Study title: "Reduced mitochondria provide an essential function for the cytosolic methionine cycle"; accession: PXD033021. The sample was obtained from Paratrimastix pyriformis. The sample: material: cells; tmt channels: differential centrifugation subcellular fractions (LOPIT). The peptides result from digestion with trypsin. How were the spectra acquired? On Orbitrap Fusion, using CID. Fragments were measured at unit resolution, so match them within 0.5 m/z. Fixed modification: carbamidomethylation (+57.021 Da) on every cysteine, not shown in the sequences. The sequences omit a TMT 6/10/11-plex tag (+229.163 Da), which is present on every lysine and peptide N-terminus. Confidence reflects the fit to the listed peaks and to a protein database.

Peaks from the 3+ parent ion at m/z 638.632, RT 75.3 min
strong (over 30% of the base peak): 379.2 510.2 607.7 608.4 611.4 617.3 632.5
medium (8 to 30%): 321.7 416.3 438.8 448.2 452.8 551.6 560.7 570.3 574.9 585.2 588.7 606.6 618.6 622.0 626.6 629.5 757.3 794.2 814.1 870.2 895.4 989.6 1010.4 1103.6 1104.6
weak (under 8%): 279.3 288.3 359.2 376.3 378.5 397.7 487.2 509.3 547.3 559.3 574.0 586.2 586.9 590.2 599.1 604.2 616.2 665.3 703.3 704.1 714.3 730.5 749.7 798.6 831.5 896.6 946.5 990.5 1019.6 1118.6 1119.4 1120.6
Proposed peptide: AFHGDFDTCM(ox)AQLR
Chance of being right: 99%
Could also be: none
PTMs: oxidation on M10; Monoisotopic mass: 1912.8763 Da; Share of listed intensity explained: 44%; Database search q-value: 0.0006; Protein's organism: Paratrimastix pyriformis; Precursor neutral mass: 1912.874 Da; Stretches of unproven order: A1-H3, C9-M10
Peak identities:
510.2: b7²⁺
379.2: b5²⁺
632.5: precursor-H2O³⁺
895.4: y7
452.8: b6²⁺
560.7: b8²⁺
585.2: b3
551.6: b8-H2O²⁺
448.2: b2 or y7²⁺
794.2: y6
570.3: y9-H2O²⁺
870.2: b13²⁺
1010.4: y8
416.3: y3
321.7: b4²⁺
814.1: b12²⁺
757.3: b5
487.2: y4
288.3: y2
714.3: b10²⁺
586.2: b3 iso1
749.7: b11²⁺
397.7: y6²⁺
665.3: y11²⁺
616.2: y5-H2O